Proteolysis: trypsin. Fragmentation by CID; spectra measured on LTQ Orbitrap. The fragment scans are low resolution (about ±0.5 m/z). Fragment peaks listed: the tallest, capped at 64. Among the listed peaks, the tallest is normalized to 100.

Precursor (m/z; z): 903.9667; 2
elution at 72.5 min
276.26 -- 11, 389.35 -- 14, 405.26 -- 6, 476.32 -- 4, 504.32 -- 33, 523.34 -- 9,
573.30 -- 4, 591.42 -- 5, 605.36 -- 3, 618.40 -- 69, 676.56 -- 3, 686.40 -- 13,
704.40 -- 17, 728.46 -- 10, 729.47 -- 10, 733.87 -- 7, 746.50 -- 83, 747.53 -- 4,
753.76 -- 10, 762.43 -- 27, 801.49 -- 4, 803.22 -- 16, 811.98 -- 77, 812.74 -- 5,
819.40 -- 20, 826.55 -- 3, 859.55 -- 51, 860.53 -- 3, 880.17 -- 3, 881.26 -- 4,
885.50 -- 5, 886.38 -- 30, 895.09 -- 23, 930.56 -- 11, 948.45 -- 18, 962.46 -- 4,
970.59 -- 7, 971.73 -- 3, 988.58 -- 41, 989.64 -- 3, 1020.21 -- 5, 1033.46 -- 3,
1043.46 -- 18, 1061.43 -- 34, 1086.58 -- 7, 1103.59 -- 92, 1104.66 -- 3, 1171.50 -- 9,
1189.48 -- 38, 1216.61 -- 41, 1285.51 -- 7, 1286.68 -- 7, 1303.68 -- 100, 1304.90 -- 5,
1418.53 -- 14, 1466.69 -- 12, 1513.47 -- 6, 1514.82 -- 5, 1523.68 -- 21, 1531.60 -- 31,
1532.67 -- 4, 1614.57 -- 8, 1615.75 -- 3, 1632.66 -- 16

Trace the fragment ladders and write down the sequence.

Converting the precursor at m/z 903.9667 (2+) to neutral mass gives 1805.919 Da.

y-ion ladder, read starting at the C-terminus, from H2O plus a proton (19.018):
y2 276.26: +257.24 = a gap consistent with A + W, or E + K/Q, or R + T
y3 389.35: +113.09 = L/I
y5 618.40: +229.05 = a gap consistent with D + N, or K/Q + T
y6 746.50: +128.10 = K/Q
y7 859.55: +113.05 = L/I
y8 988.58: +129.03 = E
y9 1103.59: +115.01 = D
y10 1216.61: +113.02 = L/I
y11 1303.68: +87.07 = S
y12 1466.69: +163.01 = Y
y13 1523.68: +56.99 = G
From the last y ion to the intact peptide (MH+): 283.25 = a gap consistent with P + W

b series | from N-terminus | start H+ (1.007):
b ion 591.42: +590.41 = unidentified residues
b ion 704.40: +112.98 = L/I
b ion 819.40: +115.00 = D
b ion 948.45: +129.05 = E
b ion 1061.43: +112.98 = L/I
b ion 1189.48: +128.05 = K/Q
b ion 1418.53: +229.05 = a gap consistent with D + N, or K/Q + T
b ion 1531.60: +113.07 = L/I
b ion 1632.66: +101.06 = T
MH+ less water exceeds the last b ion by 156.26, corresponding to R

What the steps support is {283.25}GYSLDEL(K/Q){229.05}LTR; they leave the rest open. Any L could be I.

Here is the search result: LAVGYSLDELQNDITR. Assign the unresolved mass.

283.25 = LAV (calculated 283.190)
229.05 = ND (calculated 229.070)
Total: 1805.916 Da calculated, 1805.919 Da from the precursor.

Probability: 99%
Peak assignments:
1303.68	y11
1103.59	y9
746.50	y6
811.98	y14²⁺
618.40	y5
859.55	y7
988.58	y8
1216.61	y10
1189.48	b11
1061.43	b10
504.32	y4 or b5
1531.60	b14
762.43	y13²⁺
895.09	parent-H2O²⁺
1523.68	y13
819.40	b8
1043.46	b10-H2O
948.45	b9
704.40	b7
1632.66	b15
1418.53	b13
389.35	y3
686.40	b7-H2O
1466.69	y12
276.26	y2
930.56	b9-H2O
728.46	y6-H2O
1171.50	b11-H2O
1086.58	y9-NH3
970.59	y8-H2O
733.87	y12²⁺
591.42	b6
1514.82	b14-NH3
573.30	b6-H2O
476.32	a5
801.49	b8-H2O
1532.67	b14 isotope
747.53	y6 isotope
971.73	y8-H2O isotope
676.56	a7
860.53	y7 isotope
1104.66	y9 isotope
989.64	y8 isotope